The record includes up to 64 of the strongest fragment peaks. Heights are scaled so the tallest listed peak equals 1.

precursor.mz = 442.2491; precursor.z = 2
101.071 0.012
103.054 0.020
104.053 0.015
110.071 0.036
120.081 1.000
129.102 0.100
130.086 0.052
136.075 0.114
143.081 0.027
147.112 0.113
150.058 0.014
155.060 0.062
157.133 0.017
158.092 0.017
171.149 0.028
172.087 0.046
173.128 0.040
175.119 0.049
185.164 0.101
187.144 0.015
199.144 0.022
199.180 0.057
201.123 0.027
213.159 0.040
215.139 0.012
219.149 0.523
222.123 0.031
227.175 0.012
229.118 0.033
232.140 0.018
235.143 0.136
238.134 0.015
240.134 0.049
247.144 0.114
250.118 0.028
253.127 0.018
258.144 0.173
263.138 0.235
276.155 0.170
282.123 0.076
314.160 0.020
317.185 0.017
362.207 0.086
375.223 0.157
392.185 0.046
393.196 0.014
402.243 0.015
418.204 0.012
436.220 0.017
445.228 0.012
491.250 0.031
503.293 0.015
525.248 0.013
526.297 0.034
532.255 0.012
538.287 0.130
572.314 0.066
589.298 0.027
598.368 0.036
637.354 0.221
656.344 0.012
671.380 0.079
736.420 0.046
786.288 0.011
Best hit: FVVYVEK (very strong, 99%)
Precursor mass error: -1.6 ppm; Cleavages seen: 6 of 6; Species: Drosophila melanogaster; Observed mass: 882.484 Da; Residues whose order the peaks leave open: none
Labelled peaks:
- 120.081: imm(F)
- 129.102: y1-H2O
- 130.086: y1-NH3
- 136.075: imm(Y)
- 147.112: y1
- 171.149: int. VV-CO
- 199.144: int. VV
- 201.123: int. VE-CO
- 219.149: a2
- 229.118: int. VE
- 235.143: int. VY-CO
- 247.144: b2
- 258.144: y2-H2O
- 263.138: int. VY
- 276.155: y2
- 362.207: int. VVY
- 375.223: y3
- 491.250: int. VYVE
- 538.287: y4
- 637.354: y5
- 736.420: y6

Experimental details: The sample originates from Drosophila melanogaster. The protein sample was treated with trypsin for digestion. Spectra were recorded on Q Exactive using HCD fragmentation.